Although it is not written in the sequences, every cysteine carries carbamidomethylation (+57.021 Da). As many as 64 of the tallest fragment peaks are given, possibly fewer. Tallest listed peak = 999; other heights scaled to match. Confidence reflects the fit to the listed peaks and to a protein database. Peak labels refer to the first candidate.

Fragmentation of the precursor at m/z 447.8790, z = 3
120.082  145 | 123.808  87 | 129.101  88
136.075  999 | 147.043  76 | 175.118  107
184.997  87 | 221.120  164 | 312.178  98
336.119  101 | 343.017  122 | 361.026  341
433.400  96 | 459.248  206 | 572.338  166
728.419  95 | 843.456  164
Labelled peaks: 175.118 is y1 +R, 312.178 is y2 +H, 459.248 is y3 +F, 572.338 is y4 +I, 728.419 is y6 +GV, 843.456 is y7 +D, 336.119 is b3 +DGY, 120.082 is imm F, 136.075 is imm Y
Peptide: DGYYDGVIFHR 0.99
Formula: C62H84N16O18 | Monoisotopic mass: 1340.6149 Da | Mass error: +0.2 ppm | Matched intensity: 66% | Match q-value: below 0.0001 | Protein: peptidylprolyl isomerase (SPD_1367, A0A0H2ZLJ0) | Protein positions: 317-327 | Taxon: Streptococcus pneumoniae | Precursor neutral mass: 1340.615 Da

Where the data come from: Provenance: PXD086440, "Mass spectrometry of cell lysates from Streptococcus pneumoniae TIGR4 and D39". The study's record names Streptococcus pneumoniae TIGR4 and Streptococcus pneumoniae D39. Cleavage enzyme: trypsin. Run on Q Exactive HF.